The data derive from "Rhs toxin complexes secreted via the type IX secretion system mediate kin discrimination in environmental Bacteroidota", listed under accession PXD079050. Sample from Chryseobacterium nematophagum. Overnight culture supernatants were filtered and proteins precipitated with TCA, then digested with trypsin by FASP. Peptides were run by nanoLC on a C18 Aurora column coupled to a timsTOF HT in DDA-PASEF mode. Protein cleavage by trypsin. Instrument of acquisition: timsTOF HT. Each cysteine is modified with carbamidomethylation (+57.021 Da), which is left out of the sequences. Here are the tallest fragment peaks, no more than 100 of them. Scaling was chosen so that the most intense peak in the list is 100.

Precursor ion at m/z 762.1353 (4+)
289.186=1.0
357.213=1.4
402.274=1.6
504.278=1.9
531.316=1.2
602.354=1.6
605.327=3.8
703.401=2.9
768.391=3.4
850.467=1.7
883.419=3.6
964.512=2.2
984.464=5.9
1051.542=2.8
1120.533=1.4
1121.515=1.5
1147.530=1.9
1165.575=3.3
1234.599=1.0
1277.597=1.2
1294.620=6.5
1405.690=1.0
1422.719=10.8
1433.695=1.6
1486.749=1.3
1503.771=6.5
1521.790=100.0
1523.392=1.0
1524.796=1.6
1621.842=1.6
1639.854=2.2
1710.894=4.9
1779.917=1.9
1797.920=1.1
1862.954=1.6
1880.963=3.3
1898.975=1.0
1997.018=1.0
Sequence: VTVKPNGKPVMENTSGASTYTDYTGVNSK (probable)
Molecular formula: C130H209N35O47S
Calculated monoisotopic mass: 3044.4761 Da
Intensity explained: 19%
Residues whose order the peaks leave open: V1-G16, G25-K29
Matched peaks: y(5) (504.278), y(6) (605.327), y(7) (768.391), y(8) (883.419), y(9) (984.464), y(10) (1147.530), b(16)-H2O (1621.842), b(16) (1639.854), b(17) (1710.894), b(18)-H2O (1779.917), b(18) (1797.920), b(19)-H2O (1880.963), b(19) (1898.975)
Likely co-fragmented peptide: VKENSNFTAELAAK (2+, m/z 761.40): y(3) (289.186), b(3) (357.213), y(4) (402.274), y(5) (531.316), y(6) (602.354), y(7) (703.401), y(8) (850.467), y(9) (964.512), y(10) (1051.542), b(10) (1120.533), y(13) (1422.719)